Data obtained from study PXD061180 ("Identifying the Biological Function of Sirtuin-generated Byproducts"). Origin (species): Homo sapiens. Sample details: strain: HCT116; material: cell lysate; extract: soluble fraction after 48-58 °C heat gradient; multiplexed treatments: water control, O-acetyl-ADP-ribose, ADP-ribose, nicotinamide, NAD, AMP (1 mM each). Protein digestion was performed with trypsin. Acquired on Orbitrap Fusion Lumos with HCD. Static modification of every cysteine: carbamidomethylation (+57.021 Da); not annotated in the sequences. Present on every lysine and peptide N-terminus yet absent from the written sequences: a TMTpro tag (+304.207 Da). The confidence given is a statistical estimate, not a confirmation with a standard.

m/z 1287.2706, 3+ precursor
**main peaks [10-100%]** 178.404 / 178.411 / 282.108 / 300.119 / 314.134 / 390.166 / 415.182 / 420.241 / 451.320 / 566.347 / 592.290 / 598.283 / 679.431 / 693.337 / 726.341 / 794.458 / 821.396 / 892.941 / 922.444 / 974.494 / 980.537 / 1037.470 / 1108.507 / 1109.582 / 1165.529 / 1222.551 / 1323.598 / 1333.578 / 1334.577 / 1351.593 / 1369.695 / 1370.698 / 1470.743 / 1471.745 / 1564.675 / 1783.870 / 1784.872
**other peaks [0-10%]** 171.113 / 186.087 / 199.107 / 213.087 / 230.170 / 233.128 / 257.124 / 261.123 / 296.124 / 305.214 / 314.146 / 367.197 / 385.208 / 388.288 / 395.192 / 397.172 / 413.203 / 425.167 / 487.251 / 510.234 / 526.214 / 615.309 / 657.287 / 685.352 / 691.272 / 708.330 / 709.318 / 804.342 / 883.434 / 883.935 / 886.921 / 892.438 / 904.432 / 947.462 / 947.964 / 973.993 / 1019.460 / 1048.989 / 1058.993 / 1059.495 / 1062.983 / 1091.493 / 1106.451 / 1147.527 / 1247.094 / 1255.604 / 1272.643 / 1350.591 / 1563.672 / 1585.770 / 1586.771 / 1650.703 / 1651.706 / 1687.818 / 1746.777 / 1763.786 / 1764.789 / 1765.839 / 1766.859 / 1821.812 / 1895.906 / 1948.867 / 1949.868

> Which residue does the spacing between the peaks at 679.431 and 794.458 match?
Gap of 115.027 observed, consistent with residue mass 115.027 for aspartate (D).

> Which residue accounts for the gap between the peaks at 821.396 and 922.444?
Observed difference: 101.048. Matching residue: threonine (T). Residue mass: 101.048.

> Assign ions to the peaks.
y1+ +K = 451.320, y2+ +D = 566.347, y3+ +L = 679.431, y4+ +D = 794.458, y5+ +W = 980.537, y6+ +E = 1109.582, y7+ +Y = 1272.643, y8+ +P = 1369.695, y8++ = 685.352, y9+ +T = 1470.743, y10+ +D = 1585.770, y12+ +PT = 1783.870, y12++ = 892.438, b1+ +D = 420.241, b3+ +GD = 592.290, b4+ +T = 693.337, b5+ +Q = 821.396, b6+ +T = 922.444, b7+ +D = 1037.470, b8+ +A = 1108.507, b9+ +G = 1165.529, b10+ +G = 1222.551, b11+ +E = 1351.593, b13+ +PD = 1563.672, b14+ +S = 1650.703, b15+ +L = 1763.786, b17+ +GQ = 1948.867, y12-NH3+ = 1766.859, y12-H2O++ = 883.434, y13-H2O++ = 947.462, y13-NH3++ = 947.964, b6-H2O+ = 904.432, b7-H2O+ = 1019.460, b9-H2O+ = 1147.527, b11-H2O+ = 1333.578, b11-NH3+ = 1334.577, b15-NH3+ = 1746.777, a11+ = 1323.598, LG internal = 171.113, GQ internal = 186.087, PT internal = 199.107, PD internal = 213.087, PY-CO internal = 233.128, QQ internal = 257.124, PY internal = 261.123, PDS-H2O internal = 282.108, PTD-H2O internal = 296.124, PDS internal = 300.119, PTD internal = 314.134, GQQ internal = 314.146, PYE internal = 390.166, PDSL internal = 413.203, PTDT internal = 415.182, PDSLGQ internal = 598.283, PYEWD internal = 691.272, intact tag = 305.214, y12-H2O++ isotope = 883.935, y12++ isotope = 892.941, y8+ isotope = 1370.698, y9+ isotope = 1471.745, b13+ isotope = 1564.675, y10+ isotope = 1586.771, b14+ isotope = 1651.706, b15+ isotope = 1764.789, y12+ isotope = 1784.872, b17+ isotope = 1949.868

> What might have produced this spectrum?
DGDTQTDAGGEPDSLGQQPTDTPYEWDLDK
Match probability: 0.99

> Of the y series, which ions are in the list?
y1, y2, y3, y4, y5, y6, y7, y8, y9, y10 and y12.

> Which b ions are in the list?
b1, b3, b4, b5, b6, b7, b8, b9, b10, b11, b13, b14, b15 and b17.

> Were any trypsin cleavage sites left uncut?
None were missed.

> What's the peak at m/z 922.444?
The ion observed at m/z 922.444 is b6+. It represents the first 6 residues (DGDTQT), charge 1+.